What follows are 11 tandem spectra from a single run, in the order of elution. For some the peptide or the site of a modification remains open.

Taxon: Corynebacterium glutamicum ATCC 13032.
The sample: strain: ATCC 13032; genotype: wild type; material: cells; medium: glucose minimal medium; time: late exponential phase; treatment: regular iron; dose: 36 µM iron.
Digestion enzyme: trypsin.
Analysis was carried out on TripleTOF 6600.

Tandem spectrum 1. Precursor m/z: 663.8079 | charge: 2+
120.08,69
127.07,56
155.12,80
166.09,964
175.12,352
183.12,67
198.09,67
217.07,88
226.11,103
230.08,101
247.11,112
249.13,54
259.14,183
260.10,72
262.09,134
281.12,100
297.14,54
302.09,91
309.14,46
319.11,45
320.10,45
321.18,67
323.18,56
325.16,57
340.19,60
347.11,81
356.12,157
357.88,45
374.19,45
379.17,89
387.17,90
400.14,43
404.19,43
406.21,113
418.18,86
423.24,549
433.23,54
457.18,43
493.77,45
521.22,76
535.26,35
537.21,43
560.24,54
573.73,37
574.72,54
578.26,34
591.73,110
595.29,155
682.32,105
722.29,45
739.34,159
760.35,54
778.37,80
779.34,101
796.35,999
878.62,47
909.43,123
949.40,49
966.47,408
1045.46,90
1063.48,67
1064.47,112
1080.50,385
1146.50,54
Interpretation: VM[+15.9949]NGIGGSGDFTR
P(correct): 99%
Runners-up: n/a
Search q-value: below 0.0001; Order not shown by the fragments: V1-M2, G9-D10, F11-T12
Annotation: y8 = 796.35, y3 = 423.24, y10 = 966.47, y11 = 1080.50, y1 = 175.12, y2-NH3 = 259.14, y7 = 739.34, y5 = 595.29, int. M[+15.9949]N = 262.09, y9 = 909.43, y3-NH3 = 406.21, b2 = 247.11, y6 = 682.32, y8-NH3 = 779.34, b4 = 418.18, imm(F) = 120.08, y11-NH3 = 1063.48, int. FT = 249.13, y5-NH3 = 578.26

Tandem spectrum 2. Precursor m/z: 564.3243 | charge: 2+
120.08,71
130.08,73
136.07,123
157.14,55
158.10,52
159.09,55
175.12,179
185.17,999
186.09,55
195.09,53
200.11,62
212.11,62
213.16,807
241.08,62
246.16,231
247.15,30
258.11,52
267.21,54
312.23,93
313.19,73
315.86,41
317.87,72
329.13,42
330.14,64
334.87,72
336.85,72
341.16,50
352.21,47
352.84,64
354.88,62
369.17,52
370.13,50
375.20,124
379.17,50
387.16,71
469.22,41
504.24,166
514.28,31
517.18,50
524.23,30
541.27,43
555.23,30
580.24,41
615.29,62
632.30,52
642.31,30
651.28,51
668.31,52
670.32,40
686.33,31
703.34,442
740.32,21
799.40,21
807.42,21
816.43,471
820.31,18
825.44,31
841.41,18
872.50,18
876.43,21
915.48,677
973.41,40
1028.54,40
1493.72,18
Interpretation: VIVLAQEEAR
P(correct): 99%
Runners-up: n/a
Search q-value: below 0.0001; Species: Corynebacterium glutamicum; Order not shown by the fragments: V1-I2
Annotation: a2 = 185.17, b2 = 213.16, y8 = 915.48, y7 = 816.43, y6 = 703.34, y2 = 246.16, y1 = 175.12, y4 = 504.24, y3 = 375.20, b3 = 312.23, int. LAQ = 313.19, int. QE = 258.11, y5 = 632.30, y7-NH3 = 799.40

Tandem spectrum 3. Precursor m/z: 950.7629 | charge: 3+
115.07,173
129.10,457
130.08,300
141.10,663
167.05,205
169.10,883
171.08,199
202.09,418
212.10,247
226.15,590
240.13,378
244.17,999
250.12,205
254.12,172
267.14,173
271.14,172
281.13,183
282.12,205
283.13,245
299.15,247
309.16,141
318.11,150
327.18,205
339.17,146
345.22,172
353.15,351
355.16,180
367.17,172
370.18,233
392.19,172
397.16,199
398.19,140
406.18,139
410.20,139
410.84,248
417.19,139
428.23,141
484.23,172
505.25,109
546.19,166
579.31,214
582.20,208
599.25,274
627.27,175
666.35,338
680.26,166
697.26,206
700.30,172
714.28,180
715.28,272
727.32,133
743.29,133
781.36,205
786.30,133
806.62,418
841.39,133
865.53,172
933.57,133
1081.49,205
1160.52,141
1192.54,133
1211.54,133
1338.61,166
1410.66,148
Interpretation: SNPAASTPANNSDDVAKENWDSSFTPK
P(correct): 90%
Runners-up: n/a
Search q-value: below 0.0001; Species: Corynebacterium glutamicum; Order not shown by the fragments: S1-A4, A5-A16, K17-E18, S23-F24, P26-K27
Annotation: y2 = 244.17, int. PAA = 240.13, b4-NH3 = 353.15, y6 = 666.35, b4 = 370.18, y5 = 579.31, y7 = 781.36, y9 = 1081.49, a3 = 271.14, y3 = 345.22, y8 2+ = 484.23, y11 = 1338.61, y10-H2O = 1192.54

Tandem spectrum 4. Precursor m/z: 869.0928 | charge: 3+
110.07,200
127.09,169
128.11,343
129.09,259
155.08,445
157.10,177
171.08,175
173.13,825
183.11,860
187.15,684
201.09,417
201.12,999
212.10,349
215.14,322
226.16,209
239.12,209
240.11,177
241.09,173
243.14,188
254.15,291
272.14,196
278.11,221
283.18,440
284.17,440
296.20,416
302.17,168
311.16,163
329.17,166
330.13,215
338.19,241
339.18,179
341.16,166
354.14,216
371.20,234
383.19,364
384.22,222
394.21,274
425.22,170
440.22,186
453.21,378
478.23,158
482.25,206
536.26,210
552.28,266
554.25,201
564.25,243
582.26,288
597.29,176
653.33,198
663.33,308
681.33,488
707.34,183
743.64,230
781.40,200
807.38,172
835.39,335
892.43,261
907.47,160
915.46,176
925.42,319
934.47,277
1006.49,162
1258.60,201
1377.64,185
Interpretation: VTLSSTTGPGVEVDTHVTKNYAEEA
P(correct): 60%
Runners-up: n/a
Annotation: b2 = 201.12, b2-H2O = 183.11, a2 = 173.13, y2-H2O = 201.09, b3-H2O = 296.20, int. VDTH = 453.21, int. PGVE = 383.19, int. GPG = 212.10, y8 = 925.42, y3-H2O = 330.13, b24 2+ = 1258.60, imm(H) = 110.07, y12 = 1377.64, int. TLS = 302.17, y9-H2O = 1006.49

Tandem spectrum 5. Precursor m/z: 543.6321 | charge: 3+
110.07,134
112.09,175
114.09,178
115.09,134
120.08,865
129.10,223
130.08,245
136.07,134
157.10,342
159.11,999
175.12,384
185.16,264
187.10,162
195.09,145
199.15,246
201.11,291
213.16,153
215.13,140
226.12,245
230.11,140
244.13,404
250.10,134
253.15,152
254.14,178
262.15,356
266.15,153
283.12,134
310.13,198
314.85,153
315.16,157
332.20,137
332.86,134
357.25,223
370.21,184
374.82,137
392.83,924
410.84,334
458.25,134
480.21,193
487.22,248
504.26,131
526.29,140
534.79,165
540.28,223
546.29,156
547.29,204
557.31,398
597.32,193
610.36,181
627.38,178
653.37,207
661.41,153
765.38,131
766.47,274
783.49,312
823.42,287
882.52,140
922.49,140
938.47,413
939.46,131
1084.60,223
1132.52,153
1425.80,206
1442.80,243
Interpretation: SVGAFGGNGVIIPERR
P(correct): 90%
Runners-up: n/a
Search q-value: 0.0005; Species: Corynebacterium glutamicum; Order not shown by the fragments: S1-V2, F5-V10, P13-R15
Annotation: a2 = 159.11, imm(F) = 120.08, b3 = 244.13, y4 = 557.31, y1 = 175.12, y6 = 783.49, y6-NH3 = 766.47, b3-H2O = 226.12, y14 = 1442.80, y4-NH3 = 540.28, y5-NH3 = 653.37, b4 = 315.16

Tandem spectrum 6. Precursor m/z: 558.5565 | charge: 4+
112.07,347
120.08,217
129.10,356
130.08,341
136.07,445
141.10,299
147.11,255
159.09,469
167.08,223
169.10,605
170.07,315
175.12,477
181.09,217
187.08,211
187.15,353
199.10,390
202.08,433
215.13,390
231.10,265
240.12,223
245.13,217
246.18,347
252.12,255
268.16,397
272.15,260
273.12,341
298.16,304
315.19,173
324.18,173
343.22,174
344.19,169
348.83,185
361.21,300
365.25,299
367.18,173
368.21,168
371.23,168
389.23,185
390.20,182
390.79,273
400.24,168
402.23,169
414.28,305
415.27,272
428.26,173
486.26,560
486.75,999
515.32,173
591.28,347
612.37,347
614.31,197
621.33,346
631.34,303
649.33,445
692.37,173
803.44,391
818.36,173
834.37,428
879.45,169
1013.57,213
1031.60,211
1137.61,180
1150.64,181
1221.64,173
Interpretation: TIRDYATEIWKLEPTPAVK
P(correct): 90%
Runners-up: n/a
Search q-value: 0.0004; Species: Corynebacterium glutamicum; Order not shown by the fragments: T1-D4, A6-E13, P16-A17
Annotation: b4 = 486.26, imm(W) = 159.09, imm(Y) = 136.07, b5 = 649.33, int. PAV = 268.16, y1-H2O = 129.10, a2 = 187.15, y2 = 246.18, y6 = 612.37, a5 = 621.33, y4 = 414.28, y1 = 147.11, y10-H2O = 1150.64, int. IWK = 428.26, y5 = 515.32

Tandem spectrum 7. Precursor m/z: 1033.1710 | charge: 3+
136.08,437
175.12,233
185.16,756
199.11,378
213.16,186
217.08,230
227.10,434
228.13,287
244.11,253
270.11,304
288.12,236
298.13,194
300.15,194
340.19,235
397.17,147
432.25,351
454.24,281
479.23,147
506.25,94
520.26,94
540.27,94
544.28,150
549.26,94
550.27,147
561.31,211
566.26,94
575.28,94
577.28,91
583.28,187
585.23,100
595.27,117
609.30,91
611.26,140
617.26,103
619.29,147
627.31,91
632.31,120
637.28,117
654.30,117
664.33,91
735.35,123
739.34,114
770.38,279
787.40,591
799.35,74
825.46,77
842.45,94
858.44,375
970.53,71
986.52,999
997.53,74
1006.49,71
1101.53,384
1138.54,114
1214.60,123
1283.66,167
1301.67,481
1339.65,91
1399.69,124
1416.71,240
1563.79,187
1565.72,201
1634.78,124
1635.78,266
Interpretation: VLADTYPELNEAFAFDSIDKAPEEKER
P(correct): 90%
Runners-up: n/a
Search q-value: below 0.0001; Species: Corynebacterium glutamicum; Order not shown by the fragments: V1-L2, A3-F13, S17-D19, P22-E23, K25-E26
Annotation: y8 = 986.52, y6 = 787.40, y11 = 1301.67, imm(Y) = 136.08, y7 = 858.44, y3 = 432.25, y6-NH3 = 770.38, y12 = 1416.71, int. ADT = 288.12, int. PEL = 340.19, y1 = 175.12, y4 = 561.31, y13 = 1563.79, b2 = 213.16, y11-H2O = 1283.66, y4-NH3 = 544.28, y12-NH3 = 1399.69, y14 = 1634.78

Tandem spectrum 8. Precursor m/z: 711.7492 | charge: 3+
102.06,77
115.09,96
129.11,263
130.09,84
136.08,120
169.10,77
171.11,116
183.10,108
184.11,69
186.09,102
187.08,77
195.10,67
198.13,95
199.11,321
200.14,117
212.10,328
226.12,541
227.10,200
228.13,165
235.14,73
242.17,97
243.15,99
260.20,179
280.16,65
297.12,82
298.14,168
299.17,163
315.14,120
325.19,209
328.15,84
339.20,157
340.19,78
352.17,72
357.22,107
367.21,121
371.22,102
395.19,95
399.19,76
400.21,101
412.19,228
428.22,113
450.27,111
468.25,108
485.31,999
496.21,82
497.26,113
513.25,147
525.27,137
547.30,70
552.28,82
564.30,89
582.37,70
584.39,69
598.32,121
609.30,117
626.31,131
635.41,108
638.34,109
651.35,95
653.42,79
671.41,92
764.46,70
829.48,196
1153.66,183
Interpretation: TPEANIIKLPNISASVPQLK
P(correct): 90%
Runners-up: n/a
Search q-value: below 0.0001; Species: Corynebacterium glutamicum; Order not shown by the fragments: T1-P2, N5-I6, I7-L9, P10-I12, S13-A14, P17-K20
Annotation: y4 = 485.31, b2 = 199.11, y8 = 829.48, y11 = 1153.66, int. ANI = 299.17, int. PQL = 339.20, int. PEANI = 525.27, b6 = 626.31, b6-NH3 = 609.30, a2 = 171.11, int. EANI = 428.22, y4 2+ = 243.15, y6 = 671.41, b3 = 328.15, b5-NH3 = 496.21, imm(E) = 102.06, b4 = 399.19, y5 = 584.39

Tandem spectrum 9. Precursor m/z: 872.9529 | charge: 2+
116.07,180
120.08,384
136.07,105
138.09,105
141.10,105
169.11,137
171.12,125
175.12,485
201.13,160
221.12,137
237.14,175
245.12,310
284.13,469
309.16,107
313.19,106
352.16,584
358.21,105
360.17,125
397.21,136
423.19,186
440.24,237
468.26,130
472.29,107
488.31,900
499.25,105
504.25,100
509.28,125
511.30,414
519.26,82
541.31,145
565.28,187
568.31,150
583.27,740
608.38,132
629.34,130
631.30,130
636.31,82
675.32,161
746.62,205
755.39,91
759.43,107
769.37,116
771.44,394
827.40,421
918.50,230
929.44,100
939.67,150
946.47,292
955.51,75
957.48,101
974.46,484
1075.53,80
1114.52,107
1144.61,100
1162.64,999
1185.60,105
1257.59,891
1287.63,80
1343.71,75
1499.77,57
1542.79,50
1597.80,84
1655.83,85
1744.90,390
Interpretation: [+42.0106]-TAPRDPFFPADLSIR
P(correct): 90%
Runners-up: n/a
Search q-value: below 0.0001; Species: Corynebacterium glutamicum; Order not shown by the fragments: T1-R4, P6-F7, P9-D11, L12-I14
Annotation: y10 = 1162.64, b11 = 1257.59, b5 = 583.27, y1 = 175.12, b8 = 974.46, b7 = 827.40, y7 = 771.44, p = 1744.90, imm(F) = 120.08, a8 = 946.47, y8 = 918.50, b5-H2O = 565.28, a1 = 116.07, int. PFFPAD = 675.32, int. PADL = 397.21, b4 = 468.26, y3-NH3 = 358.21, y10-H2O = 1144.61

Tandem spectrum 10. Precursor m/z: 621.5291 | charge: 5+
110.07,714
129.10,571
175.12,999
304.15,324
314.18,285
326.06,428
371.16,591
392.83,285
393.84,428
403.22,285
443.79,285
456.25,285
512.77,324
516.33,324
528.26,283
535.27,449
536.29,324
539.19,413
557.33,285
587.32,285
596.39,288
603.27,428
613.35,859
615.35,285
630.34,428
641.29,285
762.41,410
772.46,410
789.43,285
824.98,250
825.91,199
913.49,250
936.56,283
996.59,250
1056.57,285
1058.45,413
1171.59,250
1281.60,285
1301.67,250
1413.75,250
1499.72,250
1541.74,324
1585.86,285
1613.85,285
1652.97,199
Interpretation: IAELEDIRMPTASNALHQLEQLNLVER
P(correct): 60%
Runners-up: n/a
Annotation: imm(H) = 110.07, y5 = 630.34, b9 2+ = 536.29, b14 = 1541.74, b3 = 314.18, y3 = 403.22

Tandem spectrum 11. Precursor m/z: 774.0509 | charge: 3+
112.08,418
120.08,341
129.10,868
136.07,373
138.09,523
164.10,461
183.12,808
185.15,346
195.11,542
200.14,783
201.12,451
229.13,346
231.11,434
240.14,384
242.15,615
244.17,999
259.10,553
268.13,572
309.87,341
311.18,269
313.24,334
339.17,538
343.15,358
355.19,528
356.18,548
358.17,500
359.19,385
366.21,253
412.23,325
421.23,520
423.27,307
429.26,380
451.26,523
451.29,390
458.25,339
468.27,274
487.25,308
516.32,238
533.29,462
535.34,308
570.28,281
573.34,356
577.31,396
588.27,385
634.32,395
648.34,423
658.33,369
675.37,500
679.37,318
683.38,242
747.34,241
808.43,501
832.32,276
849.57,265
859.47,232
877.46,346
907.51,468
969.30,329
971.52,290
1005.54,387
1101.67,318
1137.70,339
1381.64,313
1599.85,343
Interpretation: QVGAIVEEIEDEMTKAGFEPK
P(correct): 60%
Runners-up: n/a
Annotation: y2 = 244.17, a2 = 200.14, int. GAI = 242.15, b3-NH3 = 268.13, y3-NH3 = 356.18, b4-NH3 = 339.17, y3-H2O = 355.19, b5-H2O = 451.26, b8-H2O = 808.43, y6 = 648.34, y8 = 877.46, imm(F) = 120.08, b7-H2O = 679.37, y12 = 1381.64, y8-H2O = 859.47